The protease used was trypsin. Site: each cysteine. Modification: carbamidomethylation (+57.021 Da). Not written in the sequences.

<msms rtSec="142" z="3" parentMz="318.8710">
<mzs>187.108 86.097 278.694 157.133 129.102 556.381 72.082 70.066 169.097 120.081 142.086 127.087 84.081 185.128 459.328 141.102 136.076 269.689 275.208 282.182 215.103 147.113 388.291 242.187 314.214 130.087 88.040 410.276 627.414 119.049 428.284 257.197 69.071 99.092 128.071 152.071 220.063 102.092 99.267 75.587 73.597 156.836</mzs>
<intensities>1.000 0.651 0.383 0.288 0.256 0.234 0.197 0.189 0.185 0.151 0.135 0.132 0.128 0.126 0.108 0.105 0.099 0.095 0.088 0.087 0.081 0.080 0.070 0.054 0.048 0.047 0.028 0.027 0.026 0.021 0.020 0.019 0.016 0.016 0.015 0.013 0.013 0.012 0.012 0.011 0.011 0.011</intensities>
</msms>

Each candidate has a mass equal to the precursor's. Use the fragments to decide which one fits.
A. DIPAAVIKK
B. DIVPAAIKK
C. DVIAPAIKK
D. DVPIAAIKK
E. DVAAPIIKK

Candidate C. b and y ions matched: 3 for A, 6 for B, 9 for C, 5 for D and 4 for E.

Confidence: secure
Explained peaks:
70.066,imm P
72.082,imm V
84.081,imm K-17
86.097,imm L/I
88.040,a1
129.102,y1-18
130.087,y1-17
141.102,internal AP-28
147.113,y1
157.133,internal IA-28
169.097,internal AP
185.128,internal IA
187.108,a2
215.103,b2
242.187,internal IK
257.197,y2-18
275.208,y2
278.694,y5^2
282.182,internal IAP
314.214,y6^2
388.291,y3
410.276,internal PAIK
459.328,y4
556.381,y5
627.414,y6